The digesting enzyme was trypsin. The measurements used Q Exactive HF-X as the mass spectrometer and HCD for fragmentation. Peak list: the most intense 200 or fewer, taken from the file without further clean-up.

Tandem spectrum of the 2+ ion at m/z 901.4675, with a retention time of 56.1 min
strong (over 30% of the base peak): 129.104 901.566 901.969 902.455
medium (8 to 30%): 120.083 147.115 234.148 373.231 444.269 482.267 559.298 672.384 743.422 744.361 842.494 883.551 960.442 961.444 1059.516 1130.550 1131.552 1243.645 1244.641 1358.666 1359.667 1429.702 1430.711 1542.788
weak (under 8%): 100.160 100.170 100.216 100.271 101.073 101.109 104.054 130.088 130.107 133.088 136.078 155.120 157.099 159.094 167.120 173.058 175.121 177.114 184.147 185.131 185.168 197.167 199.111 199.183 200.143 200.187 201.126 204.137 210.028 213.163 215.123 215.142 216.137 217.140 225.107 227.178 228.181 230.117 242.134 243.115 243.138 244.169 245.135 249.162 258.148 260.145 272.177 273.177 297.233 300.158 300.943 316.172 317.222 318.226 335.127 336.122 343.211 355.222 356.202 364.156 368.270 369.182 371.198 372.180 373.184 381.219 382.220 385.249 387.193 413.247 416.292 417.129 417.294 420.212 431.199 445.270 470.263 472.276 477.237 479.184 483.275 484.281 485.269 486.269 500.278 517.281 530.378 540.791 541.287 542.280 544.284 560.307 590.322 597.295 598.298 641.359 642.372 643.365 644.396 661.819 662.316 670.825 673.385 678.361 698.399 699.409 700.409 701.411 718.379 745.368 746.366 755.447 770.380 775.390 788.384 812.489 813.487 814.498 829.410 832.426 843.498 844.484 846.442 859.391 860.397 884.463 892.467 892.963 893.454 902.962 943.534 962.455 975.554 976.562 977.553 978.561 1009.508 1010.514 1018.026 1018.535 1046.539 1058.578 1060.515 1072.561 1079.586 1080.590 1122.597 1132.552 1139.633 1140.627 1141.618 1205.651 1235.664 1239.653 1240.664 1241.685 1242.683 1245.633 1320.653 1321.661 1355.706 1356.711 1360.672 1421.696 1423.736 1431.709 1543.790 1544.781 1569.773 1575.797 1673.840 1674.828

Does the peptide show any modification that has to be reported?
No modifications to list.

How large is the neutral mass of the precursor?
1800.920 Da [(m/z − 1.00728) × 2].

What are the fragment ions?
| m/z | ion |
|---|---|
| 147.12 | y1 +K |
| 234.15 | y2 +S |
| 381.22 | y3 +F |
| 482.27 | y4 +T |
| 597.30 | y5 +D |
| 744.36 | y6 +F |
| 859.39 | y7 +D |
| 960.44 | y8 +T |
| 1059.52 | y9 +V |
| 1130.55 | y10 +A |
| 1243.65 | y11 +I |
| 1358.67 | y12 +D |
| 1429.70 | y13 +A |
| 1542.79 | y14 +L |
| 1673.84 | y15 +M |
| 260.15 | b2 +KM |
| 373.23 | b3 +L |
| 444.27 | b4 +A |
| 559.30 | b5 +D |
| 672.38 | b6 +I |
| 743.42 | b7 +A |
| 842.49 | b8 +V |
| 943.53 | b9 +T |
| 472.28 | b9²⁺ |
| 129.10 | y1-H2O |
| 130.09 | y1-NH3 |
| 216.14 | y2-H2O |
| 670.83 | y12-H2O²⁺ |
| 242.13 | b2-H2O |
| 355.22 | b3-H2O |
| 356.20 | b3-NH3 |
| 541.29 | b5-H2O |
| 101.11 | a1 |
| 814.50 | a8 |
| 892.47 | precursor-H2O²⁺ |
| 185.13 | internal LA |
| 201.13 | internal VT |
| 217.14 | internal ML-CO |
| 245.14 | internal ML |
| 300.16 | internal LAD |
| 316.17 | internal MLA |
| 364.16 | internal TDF |
| 371.20 | internal ADIA |
| 385.25 | internal IAVT |
| 387.19 | internal AVTD |
| 413.25 | internal LADI |
| 431.20 | internal MLAD |
| 479.18 | internal TDFD |
| 104.05 | immonium M |
| 120.08 | immonium F |
| 130.11 | y1-H2O+i |
| 382.22 | y3+i |
| 445.27 | b4+i |
| 483.28 | y4+i |
| 598.30 | y5+i |
| 673.39 | b6+i |
| 745.37 | y6+i |
| 746.37 | y6+2i |
| 843.50 | b8+i |
| 860.40 | y7+i |
| 892.96 | precursor-H2O²⁺+i |
| 961.44 | y8+i |
| 962.46 | y8+2i |
| 1060.52 | y9+i |
| 1131.55 | y10+i |
| 1132.55 | y10+2i |
| 1244.64 | y11+i |
| 1359.67 | y12+i |
| 1360.67 | y12+2i |
| 1430.71 | y13+i |
| 1431.71 | y13+2i |
| 1543.79 | y14+i |
| 1544.78 | y14+2i |

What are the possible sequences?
{"KMLADIAVTDFDTFSK": "99%"}

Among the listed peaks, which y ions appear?
y1, y2, y3, y4, y5, y6, y7, y8, y9, y10, y11, y12, y13, y14 and y15.

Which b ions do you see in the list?
b2, b3, b4, b5, b6, b7, b8 and b9.

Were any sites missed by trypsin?
1, C-terminal to K1.

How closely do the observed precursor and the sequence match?
Referenced to the computed m/z of 901.4557, the error is +13.1 ppm.